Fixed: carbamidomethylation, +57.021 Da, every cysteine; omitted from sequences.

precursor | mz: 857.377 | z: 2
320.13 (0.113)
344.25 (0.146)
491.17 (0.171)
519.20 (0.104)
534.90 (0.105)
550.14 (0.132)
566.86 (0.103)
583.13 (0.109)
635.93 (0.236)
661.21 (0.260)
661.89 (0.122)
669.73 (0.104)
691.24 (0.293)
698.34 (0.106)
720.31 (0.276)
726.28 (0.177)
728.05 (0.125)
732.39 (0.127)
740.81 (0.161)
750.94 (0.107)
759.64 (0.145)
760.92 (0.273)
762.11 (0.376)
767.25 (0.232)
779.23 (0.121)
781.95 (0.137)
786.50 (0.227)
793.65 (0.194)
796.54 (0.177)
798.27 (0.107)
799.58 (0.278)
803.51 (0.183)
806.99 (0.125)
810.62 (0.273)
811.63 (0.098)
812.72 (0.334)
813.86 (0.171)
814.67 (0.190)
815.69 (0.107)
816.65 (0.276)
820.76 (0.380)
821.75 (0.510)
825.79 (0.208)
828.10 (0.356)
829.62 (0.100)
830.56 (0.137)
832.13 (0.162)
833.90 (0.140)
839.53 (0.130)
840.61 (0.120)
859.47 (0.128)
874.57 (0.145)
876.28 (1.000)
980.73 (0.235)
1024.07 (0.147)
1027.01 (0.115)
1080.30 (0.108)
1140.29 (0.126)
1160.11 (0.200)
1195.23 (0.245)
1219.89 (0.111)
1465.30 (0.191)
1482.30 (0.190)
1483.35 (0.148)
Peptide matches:
1. [Gln->pyro-Glu]-QM[Oxidation]IFDGFNTSNEVGR, near certain, 99%
Chemical formula: C73H108N20O26S; Calculated monoisotopic mass: 1712.7464 Da; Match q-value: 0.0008; Species: Pseudomonas putida
Fragment ions: {"661.21": "y6", "762.11": "y7 +T", "876.28": "y8 +N", "1080.30": "y10 +GF", "1195.23": "y11 +D", "519.20": "b4", "691.24": "b6 +DG", "1140.29": "b10", "1482.30": "b13 +NEV", "491.17": "a4", "1483.35": "b13 M+1"}

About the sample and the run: The sample comes from Pseudomonas putida KT2440. Conditions of this sample: strain: KT2440; material: PHA granules; medium: M63 nitrogen-limited minimal medium with 15 mM sodium octanoate; time: 24 hours; extract: glycerol gradient granule isolation. The sample was digested using trypsin. The mass spectrometer used was LTQ Orbitrap Velos, with CID as the fragmentation method. Fragment masses are of low resolution, good to about 0.5 m/z.